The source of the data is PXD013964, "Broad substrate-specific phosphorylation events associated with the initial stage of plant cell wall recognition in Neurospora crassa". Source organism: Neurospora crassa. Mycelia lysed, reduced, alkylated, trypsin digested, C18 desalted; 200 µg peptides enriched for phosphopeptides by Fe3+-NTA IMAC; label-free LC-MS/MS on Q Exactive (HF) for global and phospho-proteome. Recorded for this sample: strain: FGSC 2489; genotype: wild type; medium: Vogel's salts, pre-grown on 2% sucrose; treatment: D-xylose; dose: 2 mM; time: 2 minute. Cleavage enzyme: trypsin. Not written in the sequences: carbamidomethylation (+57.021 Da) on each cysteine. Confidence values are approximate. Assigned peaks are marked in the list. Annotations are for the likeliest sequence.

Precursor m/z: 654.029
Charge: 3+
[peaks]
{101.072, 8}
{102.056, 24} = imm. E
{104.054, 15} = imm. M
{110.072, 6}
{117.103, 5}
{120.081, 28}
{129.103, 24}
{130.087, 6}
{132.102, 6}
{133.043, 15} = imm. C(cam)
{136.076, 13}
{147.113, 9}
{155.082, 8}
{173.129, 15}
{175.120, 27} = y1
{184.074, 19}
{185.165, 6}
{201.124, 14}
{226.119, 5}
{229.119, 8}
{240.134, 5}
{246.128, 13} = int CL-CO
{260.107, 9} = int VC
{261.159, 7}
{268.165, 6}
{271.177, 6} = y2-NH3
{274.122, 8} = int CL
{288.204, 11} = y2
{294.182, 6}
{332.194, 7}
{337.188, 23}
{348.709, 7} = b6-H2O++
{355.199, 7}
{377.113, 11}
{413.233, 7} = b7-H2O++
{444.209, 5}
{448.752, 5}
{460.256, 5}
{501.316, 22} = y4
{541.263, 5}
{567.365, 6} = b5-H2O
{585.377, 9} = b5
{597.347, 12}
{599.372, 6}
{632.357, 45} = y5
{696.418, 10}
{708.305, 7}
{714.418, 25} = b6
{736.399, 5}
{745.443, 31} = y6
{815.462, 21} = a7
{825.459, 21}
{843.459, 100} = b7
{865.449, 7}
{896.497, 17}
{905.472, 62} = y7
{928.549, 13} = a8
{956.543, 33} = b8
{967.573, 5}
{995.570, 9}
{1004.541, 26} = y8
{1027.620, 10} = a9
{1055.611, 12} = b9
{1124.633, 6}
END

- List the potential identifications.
  RLLTTEEIVCLMNVLR (near certain, 99%)

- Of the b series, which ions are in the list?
  b5, b6, b7, b8 and b9.

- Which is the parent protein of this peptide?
  Uncharacterized protein (NCU09499, Q7S1H2), residues 753 to 768.